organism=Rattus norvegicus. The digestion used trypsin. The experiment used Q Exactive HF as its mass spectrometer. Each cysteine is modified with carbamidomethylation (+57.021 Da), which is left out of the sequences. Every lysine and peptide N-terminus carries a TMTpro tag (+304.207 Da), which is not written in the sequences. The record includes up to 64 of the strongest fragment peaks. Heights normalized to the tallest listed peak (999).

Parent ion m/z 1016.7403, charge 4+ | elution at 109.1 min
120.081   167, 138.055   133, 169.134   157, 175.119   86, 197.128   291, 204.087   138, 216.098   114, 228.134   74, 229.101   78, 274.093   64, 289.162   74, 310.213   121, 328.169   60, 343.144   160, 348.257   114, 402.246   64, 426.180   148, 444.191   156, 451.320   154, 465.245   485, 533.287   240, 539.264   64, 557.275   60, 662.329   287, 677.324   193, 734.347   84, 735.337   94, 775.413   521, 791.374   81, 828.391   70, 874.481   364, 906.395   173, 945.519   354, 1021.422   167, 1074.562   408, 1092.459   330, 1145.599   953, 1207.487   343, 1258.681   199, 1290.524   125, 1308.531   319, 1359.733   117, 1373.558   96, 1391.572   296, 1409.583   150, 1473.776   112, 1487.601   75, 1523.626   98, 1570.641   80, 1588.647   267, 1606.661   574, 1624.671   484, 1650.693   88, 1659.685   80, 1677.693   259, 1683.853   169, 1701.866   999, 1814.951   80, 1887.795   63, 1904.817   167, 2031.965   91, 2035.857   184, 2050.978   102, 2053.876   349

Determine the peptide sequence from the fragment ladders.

With a charge of 4+, the precursor at m/z 1016.7403 amounts to 4062.932 Da as a neutral molecule.

The y ladder begins at 19.018 (water plus a proton) and is read from the C-terminus:
y1 175.119: +156.101 = R
y2 289.162: +114.043 = N
y3 402.246: +113.084 = L/I
y4 533.287: +131.041 = M
y5 662.329: +129.042 = E
y6 775.413: +113.084 = L/I
y7 874.481: +99.068 = V
y8 945.519: +71.038 = A
y9 1074.562: +129.043 = E
y10 1145.599: +71.037 = A
y11 1258.681: +113.082 = L/I
y12 1359.733: +101.052 = T
y13 1473.776: +114.043 = N
y15 1701.866: +228.090 = a gap that may be M + P, or N + N (this step gives no order)
y16 1814.951: +113.085 = L/I
What is left from the last y ion to MH+: 2248.99 = a gap of unknown composition

b ladder from the N-terminus, baseline proton = 1.007:
b1 465.245: +464.238 = C(+57.02) with the terminal +304.21
b3 677.324: +212.079 = a gap that may be D + P (this step gives no order)
b4 734.347: +57.023 = G
b5 791.374: +57.027 = G
b6 906.395: +115.021 = D
b7 1021.422: +115.027 = maybe D
b8 1092.459: +71.037 = A
b9 1207.487: +115.028 = D
b10 1308.531: +101.044 = T
b11 1409.583: +101.052 = T
b12 1523.626: +114.043 = N
b13 1624.671: +101.045 = T
b 2053.876: +429.205 = a gap of unknown composition

Joining the ladders at b 2053.876 and y 1814.951: 196.12 = a gap that may be P + V (this step gives no order)

These singly charged ions give only part of the sequence: C<gap 212.079>GGD<gap 115.027>ADTTNT<gap 429.205><gap 196.12>L<gap 228.090>NTLAEAVLEMLNR. L stands for leucine or isoleucine, which have the same mass.

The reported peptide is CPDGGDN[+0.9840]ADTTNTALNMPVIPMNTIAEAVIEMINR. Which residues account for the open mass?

PD accounts for the 212.079 gap (calc. 212.080).
N[+0.9840] accounts for the 115.027 gap (calc. 115.027).
ALNM accounts for the 429.205 gap (calc. 429.205).
PV accounts for the 196.12 gap (calc. 196.121).
PM accounts for the 228.090 gap (calc. 228.093).
Peptide mass: 4062.933 Da (calculated).

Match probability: 99%
Ions assigned: 169.134 (internal PV-28), 175.119 (y1), 197.128 (internal PV), 216.098 (internal TN), 228.134 (internal LN), 229.101 (internal MP), 289.162 (y2), 310.213 (internal PVI), 328.169 (internal MPV), 343.144 (internal NMP), 402.246 (y3), 444.191 (internal PMNT), 465.245 (b1), 533.287 (y4), 557.275 (internal PMNTI), 662.329 (y5), 677.324 (b3), 734.347 (b4), 775.413 (y6), 791.374 (b5), 874.481 (y7), 906.395 (b6), 945.519 (y8), 1021.422 (b7), 1074.562 (y9), 1092.459 (b8), 1145.599 (y10), 1207.487 (b9), 1258.681 (y11), 1290.524 (b10-18), 1308.531 (b10), 1359.733 (y12), 1391.572 (b11-18), 1409.583 (b11), 1473.776 (y13), 1523.626 (b12), 1606.661 (b13-18), 1624.671 (b13), 1677.693 (b14-18), 1683.853 (y15-18), 1701.866 (y15), 1814.951 (y16), 1904.817 (b16-18), 2035.857 (b17-18), 2053.876 (b17)